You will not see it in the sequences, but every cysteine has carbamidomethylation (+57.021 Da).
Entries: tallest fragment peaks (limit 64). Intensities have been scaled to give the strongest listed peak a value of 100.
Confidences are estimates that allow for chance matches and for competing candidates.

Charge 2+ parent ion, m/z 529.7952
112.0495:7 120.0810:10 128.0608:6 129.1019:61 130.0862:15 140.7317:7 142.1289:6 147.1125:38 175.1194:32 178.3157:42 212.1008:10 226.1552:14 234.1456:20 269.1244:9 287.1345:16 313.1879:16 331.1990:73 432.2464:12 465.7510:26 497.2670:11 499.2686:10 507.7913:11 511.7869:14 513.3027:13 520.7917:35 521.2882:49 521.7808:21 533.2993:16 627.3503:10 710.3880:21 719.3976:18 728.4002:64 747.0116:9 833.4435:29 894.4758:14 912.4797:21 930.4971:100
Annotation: 147.11 = y1, 234.15 = y2, 331.20 = y3, 432.25 = y4, 533.30 = y5, 719.40 = y7, 833.44 = y8, 930.50 = y9, 465.75 = y9 2+, 226.16 = b2, 627.35 = b6, 728.40 = b7, 912.48 = b9, 129.10 = y1-H2O, 130.09 = y1-NH3, 313.19 = y3-H2O, 710.39 = b7-H2O, 894.48 = b9-H2O, 520.79 = precursor-H2O 2+, 521.29 = precursor-NH3 2+
Peptide call: KPNSVTTPSK
Reliability: 0.99
Elemental formula: C45H79N13O16
Precursor mass error: -0.9 ppm
Backbone bonds with an ion: 8 of 9

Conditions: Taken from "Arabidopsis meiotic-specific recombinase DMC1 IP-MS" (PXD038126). Derived from Arabidopsis thaliana. Sample conditions: treatment: anti-FLAG immunoprecipitation. For digestion, trypsin was used. Instrument: Orbitrap Fusion Lumos (fragmentation by HCD).